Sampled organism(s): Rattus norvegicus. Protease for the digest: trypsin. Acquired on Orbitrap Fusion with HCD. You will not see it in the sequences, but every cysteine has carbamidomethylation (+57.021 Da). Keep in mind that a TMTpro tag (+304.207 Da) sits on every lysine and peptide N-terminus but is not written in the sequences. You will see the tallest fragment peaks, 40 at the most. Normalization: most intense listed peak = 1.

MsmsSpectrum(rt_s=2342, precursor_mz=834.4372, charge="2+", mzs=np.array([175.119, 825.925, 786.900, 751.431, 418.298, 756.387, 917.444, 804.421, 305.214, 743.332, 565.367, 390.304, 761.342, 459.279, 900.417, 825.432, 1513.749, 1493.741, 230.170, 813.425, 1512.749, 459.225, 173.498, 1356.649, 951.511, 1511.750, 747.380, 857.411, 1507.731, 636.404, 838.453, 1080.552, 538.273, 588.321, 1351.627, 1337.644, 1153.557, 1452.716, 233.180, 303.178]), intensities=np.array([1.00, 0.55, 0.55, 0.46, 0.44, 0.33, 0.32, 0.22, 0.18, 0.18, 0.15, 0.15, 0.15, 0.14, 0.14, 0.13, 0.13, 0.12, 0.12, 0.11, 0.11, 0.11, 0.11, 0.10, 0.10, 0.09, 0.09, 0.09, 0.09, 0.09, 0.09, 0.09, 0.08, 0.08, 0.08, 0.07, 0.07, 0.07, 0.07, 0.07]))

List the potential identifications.
LFADAEEEQRR - 99%

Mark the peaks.
mz,ion
175.119,y1
305.214,whole tag
390.304,a1
418.298,b1
459.225,y7^2
459.279,y3
565.367,b2
588.321,y4
636.404,b3
747.380,b10^2
751.431,b4
825.432,precursor-18^2
825.925,precursor-17^2
900.417,y7-17
917.444,y7
951.511,b6
1080.552,b7
1337.644,b9

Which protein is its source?
Vesicle-fusing ATPase (Nsf, Q9QUL6), residues 305 to 315.

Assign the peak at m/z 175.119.
Assignment for m/z 175.119: y1, i.e. the last residue (R), charge 1+.

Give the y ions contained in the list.
y1, y3, y4 and y7.

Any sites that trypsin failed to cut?
missed=1; after R10.